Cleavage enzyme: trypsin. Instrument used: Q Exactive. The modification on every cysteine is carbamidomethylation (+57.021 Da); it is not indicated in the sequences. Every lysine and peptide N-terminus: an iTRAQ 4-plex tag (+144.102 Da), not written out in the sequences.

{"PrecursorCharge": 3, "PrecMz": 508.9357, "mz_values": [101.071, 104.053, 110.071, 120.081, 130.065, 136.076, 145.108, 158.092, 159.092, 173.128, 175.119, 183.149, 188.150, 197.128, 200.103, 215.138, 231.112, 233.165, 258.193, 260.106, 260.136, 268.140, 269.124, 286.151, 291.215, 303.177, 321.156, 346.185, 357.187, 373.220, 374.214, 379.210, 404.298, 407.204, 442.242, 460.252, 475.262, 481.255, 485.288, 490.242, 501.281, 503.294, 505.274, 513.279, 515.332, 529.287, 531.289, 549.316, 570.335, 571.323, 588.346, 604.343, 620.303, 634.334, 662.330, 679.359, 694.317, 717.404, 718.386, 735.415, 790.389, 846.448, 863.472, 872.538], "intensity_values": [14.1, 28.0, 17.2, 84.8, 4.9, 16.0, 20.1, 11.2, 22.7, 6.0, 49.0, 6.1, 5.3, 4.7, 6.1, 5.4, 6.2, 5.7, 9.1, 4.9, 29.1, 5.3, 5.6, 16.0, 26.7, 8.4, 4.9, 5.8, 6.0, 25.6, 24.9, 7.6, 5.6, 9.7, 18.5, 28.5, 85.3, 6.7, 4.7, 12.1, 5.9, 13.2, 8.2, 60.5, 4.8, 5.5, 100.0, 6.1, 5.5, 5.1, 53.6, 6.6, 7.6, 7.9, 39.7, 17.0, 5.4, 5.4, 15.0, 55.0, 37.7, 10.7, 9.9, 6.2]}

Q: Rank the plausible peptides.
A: LDSAMQFLTAQR
Estimated confidence: near certain, 99%
Also possible: none

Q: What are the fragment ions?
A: immonium Q (101.071) | immonium M (104.053) | immonium F (120.081) | intact tag (145.108) | y_1-NH3+ (158.092) | y_1+ (175.119) | int LT-H2O (197.128) | int AQ (200.103) | int LT (215.138) | b_1+ (258.193) | int MQ (260.106) | y_2-NH3+ (286.151) | y_2+ (303.177) | y_3-NH3+ (357.187) | b_2+ (373.220) | y_3+ (374.214) | b_3-H2O+ (442.242) | b_3+ (460.252) | y_4+ (475.262) | a_4+ (503.294) | b_4-H2O+ (513.279) | b_4+ (531.289) | y_5-H2O+ (570.335) | y_5-NH3+ (571.323) | y_5+ (588.346) | a_5+ (634.334) | b_5+ (662.330) | y_6-H2O+ (717.404) | y_6-NH3+ (718.386) | y_6+ (735.415) | b_6+ (790.389) | y_7-NH3+ (846.448) | y_7+ (863.472)

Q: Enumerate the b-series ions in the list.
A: b1, b2, b3, b4, b5 and b6.

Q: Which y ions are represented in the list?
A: y1, y2, y3, y4, y5, y6 and y7.